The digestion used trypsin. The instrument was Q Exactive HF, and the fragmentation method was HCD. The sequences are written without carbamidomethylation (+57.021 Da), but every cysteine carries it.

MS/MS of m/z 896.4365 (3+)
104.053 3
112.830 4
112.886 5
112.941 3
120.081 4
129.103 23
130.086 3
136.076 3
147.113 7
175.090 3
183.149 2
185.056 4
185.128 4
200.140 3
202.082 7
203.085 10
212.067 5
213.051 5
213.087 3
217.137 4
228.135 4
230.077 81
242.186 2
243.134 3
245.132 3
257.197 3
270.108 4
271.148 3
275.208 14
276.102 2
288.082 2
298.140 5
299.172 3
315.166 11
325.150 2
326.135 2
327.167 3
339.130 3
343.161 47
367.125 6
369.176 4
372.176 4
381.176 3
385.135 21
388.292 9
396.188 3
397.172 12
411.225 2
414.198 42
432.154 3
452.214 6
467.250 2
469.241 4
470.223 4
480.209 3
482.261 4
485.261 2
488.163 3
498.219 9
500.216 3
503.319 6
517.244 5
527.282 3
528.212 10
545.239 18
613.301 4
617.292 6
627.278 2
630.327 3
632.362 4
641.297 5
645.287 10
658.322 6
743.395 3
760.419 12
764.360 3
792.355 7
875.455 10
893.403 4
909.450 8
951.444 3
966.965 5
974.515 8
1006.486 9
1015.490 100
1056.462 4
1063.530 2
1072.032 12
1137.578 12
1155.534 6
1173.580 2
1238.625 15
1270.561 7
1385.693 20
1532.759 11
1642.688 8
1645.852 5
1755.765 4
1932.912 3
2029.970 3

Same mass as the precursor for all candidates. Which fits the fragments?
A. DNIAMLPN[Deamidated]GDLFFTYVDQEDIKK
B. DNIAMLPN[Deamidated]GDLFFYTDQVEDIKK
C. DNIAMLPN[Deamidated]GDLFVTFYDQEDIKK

A, that is, DNIAMLPN[Deamidated]GDLFFTYVDQEDIKK. b and y ion matches: 24 for A, 22 for B and 22 for C.

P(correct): 99%
Annotated peaks: 1015.490 [y17²⁺] | 230.077 [b2] | 343.161 [b3] | 414.198 [b4] | 129.103 [y1-H2O] | 385.135 [internal-PN[Deamidated]GD] | 1385.693 [y11] | 545.239 [b5] | 1238.625 [y10] | 275.208 [y2] | 1137.578 [y9] | 1072.032 [y18²⁺] | 397.172 [b4-NH3] | 760.419 [y6] | 1532.759 [y12] | 315.166 [a3] | 528.212 [b5-NH3] | 645.287 [internal-PN[Deamidated]GDLF] | 203.085 [internal-AM] | 498.219 [internal-PN[Deamidated]GDL] | 1006.486 [y17-H2O²⁺] | 388.292 [y3] | 974.515 [y8] | 909.450 [y15²⁺] | 147.113 [y1] | 202.082 [a2] | 658.322 [b6] | 1155.534 [b11] | 503.319 [y4] | 641.297 [b6-NH3] | 212.067 [b2-H2O] | 966.965 [y16²⁺] | 1645.852 [y13] | 213.051 [b2-NH3] | 517.244 [a5] | 120.081 [imm. F] | 217.137 [internal-ML-CO] | 270.108 [internal-PN[Deamidated]G] | 185.128 [internal-IA] | 228.135 [internal-NI] | 632.362 [y5] | 104.053 [imm. M] | 630.327 [a6] | 130.086 [y1-NH3] | 175.090 [internal-AM-CO] | 299.172 [internal-NIA] | 257.197 [y2-H2O] | 488.163 [internal-DQED] | 396.188 [b4-H2O] | 136.076 [imm. Y] | 213.087 [internal-PN[Deamidated]] | 245.132 [internal-ML] | 1932.912 [y16] | 200.140 [internal-NI-CO] | 743.395 [y6-NH3] | 2029.970 [y17] | 325.150 [b3-H2O] | 242.186 [internal-IK] | 326.135 [b3-NH3] | 288.082 [internal-N[Deamidated]GD]